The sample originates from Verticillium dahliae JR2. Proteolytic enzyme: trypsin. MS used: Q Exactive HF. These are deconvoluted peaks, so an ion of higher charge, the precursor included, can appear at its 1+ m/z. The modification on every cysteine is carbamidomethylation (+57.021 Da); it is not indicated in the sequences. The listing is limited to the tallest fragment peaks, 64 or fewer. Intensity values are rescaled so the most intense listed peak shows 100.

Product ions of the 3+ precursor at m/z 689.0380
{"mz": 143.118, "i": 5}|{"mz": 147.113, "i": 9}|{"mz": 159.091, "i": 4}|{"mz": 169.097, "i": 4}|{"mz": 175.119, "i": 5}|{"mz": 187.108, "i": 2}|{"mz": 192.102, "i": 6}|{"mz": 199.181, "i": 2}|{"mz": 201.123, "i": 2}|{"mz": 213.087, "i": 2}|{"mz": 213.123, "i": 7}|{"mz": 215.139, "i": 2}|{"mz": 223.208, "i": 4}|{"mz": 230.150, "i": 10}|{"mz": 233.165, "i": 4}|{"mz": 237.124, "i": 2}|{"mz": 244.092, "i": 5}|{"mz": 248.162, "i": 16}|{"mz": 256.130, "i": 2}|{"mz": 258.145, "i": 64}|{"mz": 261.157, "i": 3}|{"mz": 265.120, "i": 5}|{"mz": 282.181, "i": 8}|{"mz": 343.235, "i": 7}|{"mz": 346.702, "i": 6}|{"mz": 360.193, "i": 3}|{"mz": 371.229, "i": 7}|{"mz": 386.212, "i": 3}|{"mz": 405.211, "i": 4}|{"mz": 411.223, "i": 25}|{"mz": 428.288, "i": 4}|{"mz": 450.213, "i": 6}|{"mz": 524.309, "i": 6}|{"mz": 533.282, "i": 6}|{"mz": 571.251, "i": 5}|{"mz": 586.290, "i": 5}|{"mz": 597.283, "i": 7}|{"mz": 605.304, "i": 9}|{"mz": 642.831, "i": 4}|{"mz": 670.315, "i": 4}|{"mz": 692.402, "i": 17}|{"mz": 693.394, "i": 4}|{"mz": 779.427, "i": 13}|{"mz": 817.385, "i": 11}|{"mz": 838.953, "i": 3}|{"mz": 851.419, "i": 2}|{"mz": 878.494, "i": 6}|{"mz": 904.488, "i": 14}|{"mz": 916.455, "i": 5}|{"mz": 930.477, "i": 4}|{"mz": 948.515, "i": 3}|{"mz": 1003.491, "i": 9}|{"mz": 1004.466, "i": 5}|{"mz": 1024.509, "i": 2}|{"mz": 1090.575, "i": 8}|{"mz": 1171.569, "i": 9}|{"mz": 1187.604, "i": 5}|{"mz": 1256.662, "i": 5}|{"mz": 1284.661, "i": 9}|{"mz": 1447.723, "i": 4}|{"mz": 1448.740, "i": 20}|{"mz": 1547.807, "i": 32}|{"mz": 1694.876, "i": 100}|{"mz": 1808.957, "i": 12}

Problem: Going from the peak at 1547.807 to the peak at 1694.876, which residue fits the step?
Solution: The interval measures 147.069 and matches phenylalanine (F), residue mass 147.068.

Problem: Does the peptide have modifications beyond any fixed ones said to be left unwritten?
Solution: Nope.

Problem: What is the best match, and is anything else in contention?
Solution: SGLIFVSRDPDVSPAIYTK 0.99

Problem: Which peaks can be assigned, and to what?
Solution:
- y1, 147.11
- internal-PA, 169.10
- internal-VS, 187.11
- internal-DP, 213.09
- a3, 230.15
- internal-IF-CO, 233.17
- internal-YT-CO, 237.12
- y2, 248.16
- internal-SPA, 256.13
- b3, 258.15
- internal-IF, 261.16
- internal-YT, 265.12
- internal-PAI, 282.18
- a4, 343.24
- y6²⁺, 346.70
- b4, 371.23
- y3, 411.22
- y4, 524.31
- y6, 692.40
- y7, 779.43
- y8, 878.49
- y16²⁺, 904.49
- y10, 1090.58
- b11, 1187.60
- y13, 1448.74
- y14, 1547.81
- y15, 1694.88

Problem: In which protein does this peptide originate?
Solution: Dipeptidyl-peptidase V (BJF96_g4784, A0AA44WI69), residues 256 to 274 (shared; other genes: 1).

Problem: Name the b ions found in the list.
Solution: b3, b4 and b11.

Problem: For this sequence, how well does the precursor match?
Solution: The computed m/z is 689.0370; the error is therefore +1.5 ppm.

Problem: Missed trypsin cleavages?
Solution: It contains 1, located after R8.